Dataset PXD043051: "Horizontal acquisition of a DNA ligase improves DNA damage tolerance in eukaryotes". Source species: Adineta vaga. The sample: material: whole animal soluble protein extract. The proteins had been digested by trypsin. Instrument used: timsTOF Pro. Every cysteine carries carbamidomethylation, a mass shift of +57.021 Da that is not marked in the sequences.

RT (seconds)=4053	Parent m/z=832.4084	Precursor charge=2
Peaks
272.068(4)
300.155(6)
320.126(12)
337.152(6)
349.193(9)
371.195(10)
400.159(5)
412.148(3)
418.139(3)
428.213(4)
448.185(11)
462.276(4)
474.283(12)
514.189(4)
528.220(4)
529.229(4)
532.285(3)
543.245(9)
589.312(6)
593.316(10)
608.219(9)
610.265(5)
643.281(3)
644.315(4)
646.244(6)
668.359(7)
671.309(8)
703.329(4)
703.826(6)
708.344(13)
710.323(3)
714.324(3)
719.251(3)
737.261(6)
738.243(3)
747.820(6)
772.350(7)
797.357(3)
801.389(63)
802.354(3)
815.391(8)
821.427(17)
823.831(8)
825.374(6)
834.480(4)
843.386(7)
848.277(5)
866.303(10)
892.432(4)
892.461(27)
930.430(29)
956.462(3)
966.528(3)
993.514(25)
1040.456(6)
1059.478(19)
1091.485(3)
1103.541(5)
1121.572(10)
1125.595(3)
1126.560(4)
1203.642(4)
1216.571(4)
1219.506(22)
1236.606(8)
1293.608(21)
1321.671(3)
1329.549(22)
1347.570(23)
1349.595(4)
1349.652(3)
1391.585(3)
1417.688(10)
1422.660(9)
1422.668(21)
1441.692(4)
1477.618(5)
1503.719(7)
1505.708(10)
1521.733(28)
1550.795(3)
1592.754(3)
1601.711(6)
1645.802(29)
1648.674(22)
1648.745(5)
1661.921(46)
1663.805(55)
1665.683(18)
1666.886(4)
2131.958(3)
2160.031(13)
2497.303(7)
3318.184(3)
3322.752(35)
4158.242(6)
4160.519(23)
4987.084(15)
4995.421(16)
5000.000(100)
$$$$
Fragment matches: 993.514: y9, 1121.572: y10, 1236.606: y11, 1293.608: y12, 1422.660: y13, 1521.733: y14, 1592.754: y15, 371.195: b4, 428.213: b5, 543.245: b6, 671.309: b7, 474.283: y4-H2O, 1103.541: y10-H2O, 703.329: y13-NH3^2, 1503.719: y14-H2O, 1663.805: precursor, 703.826: y13-NH3^2+i
Peptide candidates:
  AAVEGDQAALDMLTMK | 0.90
Formula: C69H118N18O25S2; Calculated monoisotopic mass: 1662.7957 Da; Mass error: +3.9 ppm; Explained intensity: 20%; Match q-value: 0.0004